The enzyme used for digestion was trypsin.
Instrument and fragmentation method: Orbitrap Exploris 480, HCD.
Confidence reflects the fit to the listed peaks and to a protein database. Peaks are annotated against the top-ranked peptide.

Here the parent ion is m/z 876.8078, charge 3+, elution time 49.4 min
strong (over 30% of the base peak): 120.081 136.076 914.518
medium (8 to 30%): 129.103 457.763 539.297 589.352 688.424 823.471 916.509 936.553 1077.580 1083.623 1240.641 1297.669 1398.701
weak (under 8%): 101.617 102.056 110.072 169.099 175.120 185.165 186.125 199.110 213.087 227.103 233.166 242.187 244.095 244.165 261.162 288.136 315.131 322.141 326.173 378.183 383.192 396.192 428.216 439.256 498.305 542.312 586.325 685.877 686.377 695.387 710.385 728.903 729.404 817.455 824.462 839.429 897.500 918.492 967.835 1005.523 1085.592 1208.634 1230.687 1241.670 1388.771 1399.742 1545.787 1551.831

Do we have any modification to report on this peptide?
No, there is none to report.

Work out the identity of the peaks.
[(175.120, "y1 +R"), (589.352, "y5"), (688.424, "y6 +V"), (817.455, "y7 +E"), (914.518, "y8 +P"), (457.763, "y8++"), (1077.580, "y9 +Y"), (539.297, "y9++"), (1240.641, "y10 +Y"), (1297.669, "y11 +G"), (1398.701, "y12 +T"), (1545.787, "y13 +F"), (242.187, "b2 +LK"), (498.305, "b5 +AAN"), (710.385, "b7 +PD"), (823.471, "b8 +I"), (936.553, "b9 +I"), (1083.623, "b10 +F"), (542.312, "b10++"), (1230.687, "b11 +F"), (1388.771, "b13 +TG"), (1551.831, "b14 +Y"), (897.500, "y8-NH3"), (685.877, "b13-H2O++"), (686.377, "b13-NH3++"), (199.110, "internal-PE-CO"), (213.087, "internal-PD"), (227.103, "internal-PE"), (233.166, "internal-IF-CO"), (261.162, "internal-IF"), (288.136, "internal-VGM"), (322.141, "internal-TGY"), (326.173, "internal-PDI"), (378.183, "internal-FFT-H2O"), (383.192, "internal-PEVG"), (396.192, "internal-FFT"), (439.256, "internal-PDII"), (586.325, "internal-PDIIF"), (102.056, "imm(E)"), (120.081, "imm(F)"), (136.076, "imm(Y)")]

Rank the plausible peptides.
LKAANPDIIFFTGYYPEVGMLLR
Confidence in the match: 0.99

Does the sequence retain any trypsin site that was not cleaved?
1 missed: after K2.

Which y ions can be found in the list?
y1, y5, y6, y7, y8, y9, y10, y11, y12 and y13.